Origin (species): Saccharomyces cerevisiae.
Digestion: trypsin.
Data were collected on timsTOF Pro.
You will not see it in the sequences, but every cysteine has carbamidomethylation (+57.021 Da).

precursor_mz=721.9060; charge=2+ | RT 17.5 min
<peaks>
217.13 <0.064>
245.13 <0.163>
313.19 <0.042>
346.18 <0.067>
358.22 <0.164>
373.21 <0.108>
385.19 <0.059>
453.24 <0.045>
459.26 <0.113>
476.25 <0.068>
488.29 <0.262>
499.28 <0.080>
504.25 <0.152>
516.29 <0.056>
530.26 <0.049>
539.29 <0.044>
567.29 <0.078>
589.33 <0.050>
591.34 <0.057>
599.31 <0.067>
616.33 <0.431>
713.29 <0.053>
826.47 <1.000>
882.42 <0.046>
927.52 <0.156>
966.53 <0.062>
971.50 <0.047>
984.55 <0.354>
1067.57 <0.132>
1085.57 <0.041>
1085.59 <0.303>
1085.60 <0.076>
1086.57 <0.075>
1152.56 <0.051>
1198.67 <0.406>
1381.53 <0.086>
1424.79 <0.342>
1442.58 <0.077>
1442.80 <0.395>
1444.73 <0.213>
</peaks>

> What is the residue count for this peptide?
The peptide has 13 residues.

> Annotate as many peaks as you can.
y(4)+	488.29
y(7)+ +PLQ	826.47
y(8)+ +T	927.52
y(9)+ +G	984.55
y(10)+ +T	1085.60
y(11)+ +I	1198.67
b(2)+ +ML	245.13
b(3)+ +I	358.22
b(4)+ +T	459.26
b(5)+ +G	516.29
y(9)-H2O+	966.53
y(10)-H2O+	1067.57
y(11)-NH3++	591.34
b(6)-H2O+	599.31
precursor+	1442.80
internal-ITGT	373.21
internal-PLQN	453.24
internal-PLQNN	567.29

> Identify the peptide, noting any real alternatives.
MLITGTPLQNNIK
Probability correct: 0.99

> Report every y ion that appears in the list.
y4, y7, y8, y9, y10 and y11.